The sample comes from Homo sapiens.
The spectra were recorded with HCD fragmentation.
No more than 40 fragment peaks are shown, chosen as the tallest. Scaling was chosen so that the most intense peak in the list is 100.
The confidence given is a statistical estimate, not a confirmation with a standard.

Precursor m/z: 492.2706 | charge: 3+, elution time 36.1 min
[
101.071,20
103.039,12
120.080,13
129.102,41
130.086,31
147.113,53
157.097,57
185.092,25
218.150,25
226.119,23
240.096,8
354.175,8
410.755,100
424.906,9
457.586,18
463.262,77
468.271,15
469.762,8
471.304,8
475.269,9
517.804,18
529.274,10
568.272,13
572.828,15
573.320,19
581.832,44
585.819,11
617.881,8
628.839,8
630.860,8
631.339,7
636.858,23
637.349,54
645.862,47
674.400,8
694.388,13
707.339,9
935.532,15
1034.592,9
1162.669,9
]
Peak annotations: 101.07 (Q immonium); 120.08 (F immonium); 129.10 (y1-18); 130.09 (y1-17); 147.11 (y1); 157.10 (a2); 185.09 (b2); 218.15 (y2); 226.12 (PQ internal); 354.18 (PQQ internal); 410.76 (y7^2); 463.26 (y12^3); 468.27 (y8^2); 517.80 (y9^2); 568.27 (PQQVD internal); 572.83 (y10-18^2); 573.32 (y10-17^2); 581.83 (y10^2); 636.86 (y11-18^2); 637.35 (y11-17^2); 645.86 (y11^2); 694.39 (y12^2); 935.53 (y8); 1034.59 (y9); 1162.67 (y10)
Proposed peptide: SPQQVDFRSVLAK
Est. probability: 99%
Mods: none; Monoisotopic mass: 1473.7940 Da; Error: -2.7 ppm; Intensity explained: 85%; Backbone bonds with an ion: 8 of 12; Protein match: Myosin light chain kinase, smooth muscle (MYLK, Q15746); Location: 947-959; Organism: Homo sapiens; Order not fixed by the main ion series: F7-L11